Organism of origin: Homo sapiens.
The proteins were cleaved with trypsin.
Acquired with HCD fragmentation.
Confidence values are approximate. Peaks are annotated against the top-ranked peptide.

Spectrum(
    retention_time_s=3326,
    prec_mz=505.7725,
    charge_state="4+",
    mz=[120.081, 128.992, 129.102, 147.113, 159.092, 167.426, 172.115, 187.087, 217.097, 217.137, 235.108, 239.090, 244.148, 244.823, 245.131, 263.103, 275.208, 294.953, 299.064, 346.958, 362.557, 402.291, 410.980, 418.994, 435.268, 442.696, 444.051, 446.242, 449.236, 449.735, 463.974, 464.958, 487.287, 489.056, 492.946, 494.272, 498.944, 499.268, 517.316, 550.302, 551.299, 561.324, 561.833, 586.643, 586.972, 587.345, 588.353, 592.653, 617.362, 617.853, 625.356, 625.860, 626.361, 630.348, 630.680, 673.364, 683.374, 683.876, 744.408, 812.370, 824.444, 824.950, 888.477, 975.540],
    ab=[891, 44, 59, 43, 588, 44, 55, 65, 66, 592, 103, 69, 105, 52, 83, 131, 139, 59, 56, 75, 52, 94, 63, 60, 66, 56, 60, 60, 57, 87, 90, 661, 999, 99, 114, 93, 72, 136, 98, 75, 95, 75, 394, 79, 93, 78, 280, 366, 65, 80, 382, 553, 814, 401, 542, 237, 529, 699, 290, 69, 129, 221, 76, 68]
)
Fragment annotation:
y1 +K 147.113
y2 +K 275.208
y4 +PD 487.287
y4^2 244.148
y5 +W 673.364
y6 +A 744.408
y7^2 +F 446.242
y14^2 824.444
y15^2 +Q 888.477
y15^3 592.653
y16^3 +L 630.348
b2 +ML 245.131
y1-H2O 129.102
y8-NH3^2 494.272
b8-H2O^2 449.236
a2 217.137
immonium F 120.081
immonium W 159.092
y16^3 13C 630.680
y14^2 13C 824.950
First choice: MLQGN[+0.9840]LKETLFAWPDKK (confidence 0.70); or MLQGNLKETLFAWPDKK at M+1 (confidence 0.15); or other (confidence 0.15)
From protein: Cysteine dioxygenase type 1 (CDO1, Q16878)
Position in protein: 97-113
Species: Homo sapiens
Precursor neutral mass: 2019.061 Da